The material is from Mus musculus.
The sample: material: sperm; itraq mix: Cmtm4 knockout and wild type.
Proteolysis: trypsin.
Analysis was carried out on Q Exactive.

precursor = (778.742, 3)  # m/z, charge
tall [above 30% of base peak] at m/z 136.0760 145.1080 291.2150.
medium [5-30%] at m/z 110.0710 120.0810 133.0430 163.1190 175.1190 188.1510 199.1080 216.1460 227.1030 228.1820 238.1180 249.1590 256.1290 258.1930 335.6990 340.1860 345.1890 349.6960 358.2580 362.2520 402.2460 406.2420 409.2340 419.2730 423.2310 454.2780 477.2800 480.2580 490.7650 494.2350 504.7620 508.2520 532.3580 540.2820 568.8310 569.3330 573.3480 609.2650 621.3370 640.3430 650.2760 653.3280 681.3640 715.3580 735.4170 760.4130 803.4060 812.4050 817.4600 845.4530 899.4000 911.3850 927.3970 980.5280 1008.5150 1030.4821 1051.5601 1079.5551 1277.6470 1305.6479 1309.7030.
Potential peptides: {"(+144.10)-RHPYFYAPELLYYAN(+0.98)K(+144.10)": 0.99}
Elemental formula: C108[13C]6H160N24[15N]2O27; Monoisotopic mass: 2333.2088 Da; Intensity explained: 57%; Bonds covered: 10 of 15; Organism: Bos taurus
Peak labels: 110.0710: imm H; 120.0810: imm F; 136.0760: imm Y; 145.1080: whole tag; 199.1080: internal PE-CO; 227.1030: internal PE; 291.2150: y(1); 340.1860: internal PEL; 349.6960: b(4)++; 406.2420: y(2); 423.2310: b(5)++; 477.2800: y(3); 504.7620: b(6)++; 540.2820: b(7)++; 640.3430: y(4); 653.3280: b(9)++; 681.3640: b(4)-NH3; 803.4060: y(5); 817.4600: a(5); 845.4530: b(5); 980.5280: a(6); 1008.5150: b(6); 1051.5601: a(7); 1079.5551: b(7); 1277.6470: a(9); 1305.6479: b(9)